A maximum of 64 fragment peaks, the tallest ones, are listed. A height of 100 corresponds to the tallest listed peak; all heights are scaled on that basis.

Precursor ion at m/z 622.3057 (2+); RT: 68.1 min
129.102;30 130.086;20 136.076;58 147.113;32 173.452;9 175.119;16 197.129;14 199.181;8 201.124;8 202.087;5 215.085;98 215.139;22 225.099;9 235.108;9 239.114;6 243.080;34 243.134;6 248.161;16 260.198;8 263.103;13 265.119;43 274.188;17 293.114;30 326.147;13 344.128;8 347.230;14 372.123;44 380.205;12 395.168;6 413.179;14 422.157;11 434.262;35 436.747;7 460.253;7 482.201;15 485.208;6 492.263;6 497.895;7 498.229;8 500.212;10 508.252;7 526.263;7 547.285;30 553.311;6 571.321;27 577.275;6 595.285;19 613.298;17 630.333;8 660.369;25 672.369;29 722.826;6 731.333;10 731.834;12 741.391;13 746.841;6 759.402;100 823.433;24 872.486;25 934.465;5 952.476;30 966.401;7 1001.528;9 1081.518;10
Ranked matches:
* C[Pyro-carbamidomethyl]VEISTHSSLK - moderate
Fragment matches:
y1-H2O 129.102
y1-NH3 130.086
y1 147.113
internal IS 201.124
a2 215.085
internal EI-CO 215.139
internal HS 225.099
internal TH 239.114
b2 243.080
internal EI 243.134
y2 260.198
internal STH 326.147
a3 344.128
y3 347.230
b3 372.123
y7++ 380.205
internal STHS 413.179
y4 434.262
y8++ 436.747
b4 485.208
y9-H2O++ 492.263
y5-H2O 553.311
y5 571.321
prec-H2O++ 613.298
y6 672.369
y7-H2O 741.391
y7 759.402
y8 872.486
b9-H2O 966.401
y9 1001.528

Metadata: Origin (species): Fusobacterium nucleatum subsp. nucleatum ATCC 23726. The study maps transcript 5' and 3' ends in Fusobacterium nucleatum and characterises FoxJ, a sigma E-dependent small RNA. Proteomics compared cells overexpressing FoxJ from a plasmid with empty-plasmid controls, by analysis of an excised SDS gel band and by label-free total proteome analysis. Experimental condition: strain: ATCC 23726; material: cells; genome: NZ_CP028109.1. Digestion of the proteins employed trypsin. MS instrument: Orbitrap Fusion | fragmentation: HCD.